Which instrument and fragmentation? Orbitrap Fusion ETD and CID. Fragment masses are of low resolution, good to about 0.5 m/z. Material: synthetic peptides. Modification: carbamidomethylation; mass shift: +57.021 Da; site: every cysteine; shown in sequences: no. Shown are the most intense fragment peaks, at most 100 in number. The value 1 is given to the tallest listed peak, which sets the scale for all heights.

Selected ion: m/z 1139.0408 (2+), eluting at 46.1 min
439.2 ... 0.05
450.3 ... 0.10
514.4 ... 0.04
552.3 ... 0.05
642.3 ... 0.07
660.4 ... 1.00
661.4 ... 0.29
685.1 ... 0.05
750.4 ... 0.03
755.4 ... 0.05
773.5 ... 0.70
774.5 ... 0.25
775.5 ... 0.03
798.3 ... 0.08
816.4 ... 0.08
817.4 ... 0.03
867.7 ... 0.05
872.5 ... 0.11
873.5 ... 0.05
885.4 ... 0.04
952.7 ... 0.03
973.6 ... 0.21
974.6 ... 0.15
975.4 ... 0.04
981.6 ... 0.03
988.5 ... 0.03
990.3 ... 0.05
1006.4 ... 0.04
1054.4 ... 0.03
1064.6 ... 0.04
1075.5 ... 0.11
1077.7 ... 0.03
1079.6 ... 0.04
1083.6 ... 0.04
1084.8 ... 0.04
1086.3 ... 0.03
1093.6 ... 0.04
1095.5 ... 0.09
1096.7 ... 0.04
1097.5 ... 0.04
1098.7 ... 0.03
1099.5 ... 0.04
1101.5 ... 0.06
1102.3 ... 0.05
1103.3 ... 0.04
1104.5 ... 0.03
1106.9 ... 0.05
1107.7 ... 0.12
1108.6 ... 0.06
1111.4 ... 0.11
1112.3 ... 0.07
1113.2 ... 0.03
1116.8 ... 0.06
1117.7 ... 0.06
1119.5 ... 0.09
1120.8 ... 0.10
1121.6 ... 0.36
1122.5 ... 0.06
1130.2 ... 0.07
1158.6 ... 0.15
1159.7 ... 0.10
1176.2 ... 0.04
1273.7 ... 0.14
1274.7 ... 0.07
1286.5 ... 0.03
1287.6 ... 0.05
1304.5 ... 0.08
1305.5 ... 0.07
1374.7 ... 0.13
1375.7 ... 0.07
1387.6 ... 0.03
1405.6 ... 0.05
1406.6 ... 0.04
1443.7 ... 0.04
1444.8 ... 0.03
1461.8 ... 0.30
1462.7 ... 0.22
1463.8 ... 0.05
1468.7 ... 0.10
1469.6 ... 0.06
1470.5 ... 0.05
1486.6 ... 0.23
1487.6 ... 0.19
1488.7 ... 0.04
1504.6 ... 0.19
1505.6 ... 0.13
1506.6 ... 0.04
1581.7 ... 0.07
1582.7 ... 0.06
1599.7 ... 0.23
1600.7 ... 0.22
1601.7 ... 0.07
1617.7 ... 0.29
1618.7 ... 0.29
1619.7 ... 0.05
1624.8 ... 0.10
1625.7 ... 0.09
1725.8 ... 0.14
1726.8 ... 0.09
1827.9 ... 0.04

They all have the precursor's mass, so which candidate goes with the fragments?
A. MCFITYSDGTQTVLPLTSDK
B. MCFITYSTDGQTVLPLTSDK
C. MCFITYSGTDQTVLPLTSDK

B, peptide MCFITYSTDGQTVLPLTSDK. Matches among the b and y ions: 20 for A, 22 for B and 19 for C.

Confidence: 0.99
Explained peaks: b3+ at 439.2, y4+ at 450.3, b4+ at 552.3, y6-H2O+ at 642.3, y6+ at 660.4, y6+ M+1 at 661.4, y7-H2O+ at 755.4, y7+ at 773.5, y7+ M+1 at 774.5, b6-H2O+ at 798.3, b6+ at 816.4, b6+ M+1 at 817.4, y8+ at 872.5, y8+ M+1 at 873.5, b7-H2O+ at 885.4, y9+ at 973.6, y9+ M+1 at 974.6, y10-H2O+ at 1083.6, y10-H2O+ M+1 at 1084.8, b9+ at 1119.5, parent-H2O++ at 1130.2, y11+ at 1158.6, y11+ M+1 at 1159.7, y12+ at 1273.7, y12+ M+1 at 1274.7, b11-H2O+ at 1286.5, b11-NH3+ at 1287.6, b11+ at 1304.5, b11+ M+1 at 1305.5, y13+ at 1374.7, y13+ M+1 at 1375.7, b12-H2O+ at 1387.6, b12+ at 1405.6, b12+ M+1 at 1406.6, y14-H2O+ at 1443.7, y14+ at 1461.8, y14+ M+1 at 1462.7, b13-H2O+ at 1486.6, b13+ at 1504.6, b13+ M+1 at 1505.6, b14-H2O+ at 1599.7, b14+ at 1617.7, b14+ M+1 at 1618.7, y15+ at 1624.8, y15+ M+1 at 1625.7, y16+ at 1725.8, y16+ M+1 at 1726.8, b16+ at 1827.9